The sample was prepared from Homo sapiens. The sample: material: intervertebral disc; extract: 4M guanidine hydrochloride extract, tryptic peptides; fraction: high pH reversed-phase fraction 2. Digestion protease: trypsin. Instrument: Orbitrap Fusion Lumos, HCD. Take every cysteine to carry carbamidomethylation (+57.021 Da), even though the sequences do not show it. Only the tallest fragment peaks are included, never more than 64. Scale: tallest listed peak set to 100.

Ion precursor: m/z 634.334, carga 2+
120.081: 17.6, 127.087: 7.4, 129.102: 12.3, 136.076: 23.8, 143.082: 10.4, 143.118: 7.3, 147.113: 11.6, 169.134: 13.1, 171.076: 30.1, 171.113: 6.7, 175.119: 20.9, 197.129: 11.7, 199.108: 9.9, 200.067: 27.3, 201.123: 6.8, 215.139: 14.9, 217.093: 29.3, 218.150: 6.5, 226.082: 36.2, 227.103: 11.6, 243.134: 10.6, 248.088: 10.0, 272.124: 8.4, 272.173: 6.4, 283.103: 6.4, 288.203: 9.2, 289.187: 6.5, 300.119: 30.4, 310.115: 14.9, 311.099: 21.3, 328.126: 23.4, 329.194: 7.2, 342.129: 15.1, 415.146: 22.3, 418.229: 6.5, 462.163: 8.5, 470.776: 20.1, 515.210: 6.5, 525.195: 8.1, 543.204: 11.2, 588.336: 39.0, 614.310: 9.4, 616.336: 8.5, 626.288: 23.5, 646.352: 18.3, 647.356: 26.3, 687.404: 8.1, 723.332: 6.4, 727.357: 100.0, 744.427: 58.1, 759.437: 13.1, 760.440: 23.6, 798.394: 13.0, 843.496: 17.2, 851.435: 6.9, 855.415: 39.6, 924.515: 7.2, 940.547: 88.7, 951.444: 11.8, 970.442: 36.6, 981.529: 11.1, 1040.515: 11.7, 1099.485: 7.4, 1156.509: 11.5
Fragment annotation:
ion	m/z
y1 +K	147.113
y2 +A	218.150
y3 +A	289.187
y4 +E	418.229
y6 +GL	588.336
y7 +V	687.404
y8 +G	744.427
y9 +V	843.496
y10 +P	940.547
y10^2	470.776
b2 +[+27.9949]-GN	200.067
b3 +Q	328.126
y1-H2O	129.102
y2-NH3	201.123
b3-H2O	310.115
b3-NH3	311.099
int(EAA)	272.124
Top candidate: [+27.9949]-GNQPVGVGLEAAK 60%; else other 40%
Measured neutral mass: 1266.653 Da